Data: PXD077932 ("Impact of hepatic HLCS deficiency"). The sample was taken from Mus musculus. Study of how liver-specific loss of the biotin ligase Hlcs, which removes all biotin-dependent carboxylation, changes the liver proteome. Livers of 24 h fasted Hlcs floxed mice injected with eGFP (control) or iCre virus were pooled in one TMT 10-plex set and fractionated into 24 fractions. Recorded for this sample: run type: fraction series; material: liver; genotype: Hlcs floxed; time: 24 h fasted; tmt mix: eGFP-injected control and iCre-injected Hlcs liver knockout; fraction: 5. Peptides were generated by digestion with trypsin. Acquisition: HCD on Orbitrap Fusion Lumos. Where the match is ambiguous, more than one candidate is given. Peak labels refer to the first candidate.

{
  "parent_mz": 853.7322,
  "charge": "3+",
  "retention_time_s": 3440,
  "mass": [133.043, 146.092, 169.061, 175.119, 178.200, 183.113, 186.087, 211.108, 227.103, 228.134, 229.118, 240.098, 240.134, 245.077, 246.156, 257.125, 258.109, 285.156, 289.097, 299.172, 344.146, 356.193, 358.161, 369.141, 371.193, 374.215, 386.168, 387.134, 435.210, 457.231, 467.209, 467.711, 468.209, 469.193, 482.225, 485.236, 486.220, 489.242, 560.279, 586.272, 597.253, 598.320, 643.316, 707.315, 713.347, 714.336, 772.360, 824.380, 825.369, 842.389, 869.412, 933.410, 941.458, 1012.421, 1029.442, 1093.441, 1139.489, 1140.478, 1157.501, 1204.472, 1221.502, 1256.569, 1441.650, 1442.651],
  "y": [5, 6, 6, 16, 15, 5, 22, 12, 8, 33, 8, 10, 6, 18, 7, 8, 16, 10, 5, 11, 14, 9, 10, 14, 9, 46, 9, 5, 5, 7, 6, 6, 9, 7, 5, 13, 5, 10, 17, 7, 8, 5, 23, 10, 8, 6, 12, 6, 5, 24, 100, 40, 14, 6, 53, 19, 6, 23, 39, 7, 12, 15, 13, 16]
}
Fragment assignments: 175.119 = y1, 246.156 = y2, 374.215 = y3, 489.242 = y4, 560.279 = y5, 707.315 = y6, 933.410 = y8, 467.209 = y8²⁺, 1093.441 = y9, 1221.502 = y10, 228.134 = b2, 356.193 = b3, 485.236 = b4, 598.320 = b5, 713.347 = b6, 842.389 = b7, 941.458 = b8, 643.316 = y6-CH4SO, 772.360 = y7-CH4SO, 869.412 = y8-CH4SO, 435.210 = y8-CH4SO²⁺, 1029.442 = y9-CH4SO, 1157.501 = y10-CH4SO, 1204.472 = y10-NH3, 1256.569 = y11-CH4SO, 1441.650 = y13-CH4SO, 211.108 = b2-NH3, 468.209 = b4-NH3, 824.380 = b7-H2O, 825.369 = b7-NH3, 285.156 = internal GQV, 299.172 = internal IGQ, 344.146 = internal DEV, 358.161 = internal EID, 371.193 = internal QEI, 386.168 = internal QQE, 387.134 = internal C[+57.0215]PE, 457.231 = internal IDEV, 486.220 = internal QEID, 133.043 = imm. C(cam), 467.711 = y8²⁺ iso1, 1442.651 = y13-CH4SO iso1
Candidate peptides:
1) VQQEIDEVIGQVQC[+57.0215]PEM[+15.9949]ADQAR, probability 0.99
Modified residues: carbamidomethylation on C14 and oxidation on M17; Molecular formula: C104H171N31O40S2; Calculated monoisotopic mass: 2558.1741 Da; Intensity explained: 76%; Bond coverage: 16 of 21; Protein: Cytochrome P450 (Cyp2d22, Q9JKY7); Location: 334-355; Organism: Mus musculus; Observed mass: 2558.175 Da